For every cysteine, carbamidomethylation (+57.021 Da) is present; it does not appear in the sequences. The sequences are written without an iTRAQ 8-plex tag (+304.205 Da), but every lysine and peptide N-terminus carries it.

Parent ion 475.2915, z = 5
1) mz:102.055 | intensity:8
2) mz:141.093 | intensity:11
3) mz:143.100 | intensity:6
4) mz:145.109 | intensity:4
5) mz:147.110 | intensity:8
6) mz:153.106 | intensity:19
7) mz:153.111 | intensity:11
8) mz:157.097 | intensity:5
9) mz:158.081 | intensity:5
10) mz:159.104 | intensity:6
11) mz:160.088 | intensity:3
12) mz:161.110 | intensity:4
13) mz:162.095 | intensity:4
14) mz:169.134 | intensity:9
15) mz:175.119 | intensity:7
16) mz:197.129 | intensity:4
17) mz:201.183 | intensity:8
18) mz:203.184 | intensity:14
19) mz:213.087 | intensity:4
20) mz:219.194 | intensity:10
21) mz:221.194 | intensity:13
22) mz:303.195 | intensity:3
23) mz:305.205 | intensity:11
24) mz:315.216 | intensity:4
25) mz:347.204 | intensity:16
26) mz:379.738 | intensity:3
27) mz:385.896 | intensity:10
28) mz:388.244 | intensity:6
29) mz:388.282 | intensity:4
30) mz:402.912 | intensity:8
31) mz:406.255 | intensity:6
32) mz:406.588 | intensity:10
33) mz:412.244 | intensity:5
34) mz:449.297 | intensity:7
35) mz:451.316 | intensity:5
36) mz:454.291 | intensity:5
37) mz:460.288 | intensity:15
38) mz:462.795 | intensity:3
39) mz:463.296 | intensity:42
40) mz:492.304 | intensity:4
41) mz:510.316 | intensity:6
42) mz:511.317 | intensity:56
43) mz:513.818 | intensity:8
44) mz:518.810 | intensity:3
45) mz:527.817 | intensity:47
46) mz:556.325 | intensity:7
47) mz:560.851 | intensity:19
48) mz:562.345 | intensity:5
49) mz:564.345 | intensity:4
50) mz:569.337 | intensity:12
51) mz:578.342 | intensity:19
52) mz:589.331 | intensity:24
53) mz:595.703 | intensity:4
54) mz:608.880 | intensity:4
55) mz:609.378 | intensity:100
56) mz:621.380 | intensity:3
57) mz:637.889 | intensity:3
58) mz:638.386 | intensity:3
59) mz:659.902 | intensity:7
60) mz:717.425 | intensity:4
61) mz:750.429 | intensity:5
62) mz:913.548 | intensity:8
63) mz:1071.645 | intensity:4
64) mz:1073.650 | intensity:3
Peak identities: 175.12 y1, 347.20 y3, 460.29 y4, 589.33 y5, 511.32 y6(2+), 560.85 y7(2+), 609.38 y8(2+), 406.59 y8(3+), 659.90 y9(2+), 406.26 b1, 463.30 b3(2+), 527.82 b4(2+), 578.34 b5(2+), 638.39 b9(3+), 454.29 b3-18(2+), 518.81 b4-18(2+), 569.34 b5-18(2+), 169.13 internal PV-28, 197.13 internal PV, 562.35 internal KE, 750.43 internal SKET, 102.06 Imm-E
Candidates, best first:
1) TSKETPVKEIATR | 0.99
Mods: only the fixed ones; Elemental formula: C83[13C]21H182N27[15N]3O31; Calculated mass: 2371.4203 Da; Precursor mass error: +0.3 ppm; Intensity explained: 61%; Cleavages seen: 10 of 12; Precursor neutral mass: 2371.421 Da; Order not fixed by the main ion series: S2-K3, A11-T12

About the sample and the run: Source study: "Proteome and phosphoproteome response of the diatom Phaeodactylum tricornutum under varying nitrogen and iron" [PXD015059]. Organism(s): Phaeodactylum tricornutum. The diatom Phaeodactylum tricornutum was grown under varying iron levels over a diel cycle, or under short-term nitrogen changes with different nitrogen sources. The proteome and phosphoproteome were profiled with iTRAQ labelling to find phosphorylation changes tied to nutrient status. Conditions of this sample: material: cells; fraction: fraction 3. Acquisition was done on LTQ Orbitrap Velos.